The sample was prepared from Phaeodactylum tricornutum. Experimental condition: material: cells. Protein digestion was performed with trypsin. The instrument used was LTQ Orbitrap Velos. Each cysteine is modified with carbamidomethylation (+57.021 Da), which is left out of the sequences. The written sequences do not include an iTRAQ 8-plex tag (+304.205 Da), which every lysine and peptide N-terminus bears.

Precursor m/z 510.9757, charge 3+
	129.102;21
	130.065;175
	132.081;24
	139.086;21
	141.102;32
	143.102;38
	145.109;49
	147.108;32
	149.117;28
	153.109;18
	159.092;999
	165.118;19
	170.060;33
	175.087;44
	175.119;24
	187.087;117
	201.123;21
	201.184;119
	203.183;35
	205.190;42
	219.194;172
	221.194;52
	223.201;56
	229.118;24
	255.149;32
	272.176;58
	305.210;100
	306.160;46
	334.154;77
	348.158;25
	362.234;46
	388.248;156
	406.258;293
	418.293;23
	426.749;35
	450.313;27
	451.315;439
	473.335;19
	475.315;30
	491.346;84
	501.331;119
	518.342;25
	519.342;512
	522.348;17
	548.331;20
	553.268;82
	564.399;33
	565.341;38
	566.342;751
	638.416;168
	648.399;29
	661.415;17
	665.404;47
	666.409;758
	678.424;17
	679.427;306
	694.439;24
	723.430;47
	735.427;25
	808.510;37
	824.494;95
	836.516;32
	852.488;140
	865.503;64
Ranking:
1. TIFWLDK [99%]
Modified residues: only the fixed ones; Chemical formula: C60[13C]14H115N15[15N]2O17; Calculated monoisotopic mass: 1529.9067 Da; Error: -0.9 ppm; Bonds covered: 6 of 6; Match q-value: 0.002; Protein: Isocitrate dehydrogenase (NADP(+)) (PHATRDRAFT_45017, B7FVA8); Protein positions: 556-562; Organism: Phaeodactylum tricornutum; Measured neutral mass: 1529.905 Da; Residues the ladder does not order: none
Fragment annotation: {"159.09": "immonium W", "666.41": "b3", "566.34": "y2", "519.34": "b2", "451.32": "y1", "679.43": "y3", "406.26": "b1", "638.42": "a3", "852.49": "b4", "501.33": "b2-H2O", "305.21": "cleaved tag", "824.49": "a4", "491.35": "a2", "334.15": "FW internal", "865.50": "y4", "306.16": "FW-CO internal", "648.40": "b3-H2O", "229.12": "LD internal", "201.12": "LD-CO internal", "548.33": "y2-H2O", "661.42": "y3-H2O"}